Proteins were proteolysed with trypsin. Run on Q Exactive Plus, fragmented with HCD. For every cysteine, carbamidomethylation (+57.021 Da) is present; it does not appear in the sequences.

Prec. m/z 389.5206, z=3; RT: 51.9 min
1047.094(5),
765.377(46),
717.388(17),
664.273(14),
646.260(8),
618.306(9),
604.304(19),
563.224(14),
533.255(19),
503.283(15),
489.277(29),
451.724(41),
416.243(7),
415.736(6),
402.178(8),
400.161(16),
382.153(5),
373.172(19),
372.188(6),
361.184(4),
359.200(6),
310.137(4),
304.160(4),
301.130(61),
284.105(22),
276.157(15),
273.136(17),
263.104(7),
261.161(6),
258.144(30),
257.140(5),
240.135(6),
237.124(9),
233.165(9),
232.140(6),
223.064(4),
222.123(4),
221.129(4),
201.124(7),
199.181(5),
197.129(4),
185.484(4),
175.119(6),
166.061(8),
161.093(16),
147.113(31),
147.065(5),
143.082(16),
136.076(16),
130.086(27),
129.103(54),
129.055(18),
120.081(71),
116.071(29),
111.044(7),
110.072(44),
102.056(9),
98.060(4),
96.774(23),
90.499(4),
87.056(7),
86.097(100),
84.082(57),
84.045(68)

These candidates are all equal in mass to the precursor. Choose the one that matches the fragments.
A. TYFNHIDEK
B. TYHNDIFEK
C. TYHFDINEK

Candidate C.

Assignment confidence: 99%
Fragment assignments: 84.045 (imm(E-H2O)), 84.082 (imm(K-NH3)), 86.097 (imm(L/I)), 87.056 (imm(N)), 102.056 (imm(E)), 110.072 (imm(H)), 120.081 (imm(F)), 129.103 (y1-H2O), 130.086 (y1-NH3), 136.076 (imm(Y)), 147.113 (y1), 237.124 (a2), 258.144 (y2-H2O), 263.104 (FD internal), 273.136 (YH-CO internal), 276.157 (y2), 301.130 (YH internal), 372.188 (y3-H2O), 373.172 (y3-NH3), 400.161 (HFD internal), 402.178 (b3), 451.724 (y7²⁺), 503.283 (y4), 533.255 (y8²⁺), 563.224 (YHFD internal), 618.306 (y5), 646.260 (b5-H2O), 664.273 (b5), 765.377 (y6)
Apparently also in the isolation window: STFLIDKEGR (3+, m/z 389.21): 175.119 (y1), 232.140 (y2), 361.184 (y3), 489.277 (y4), 604.304 (y5), 717.388 (y6)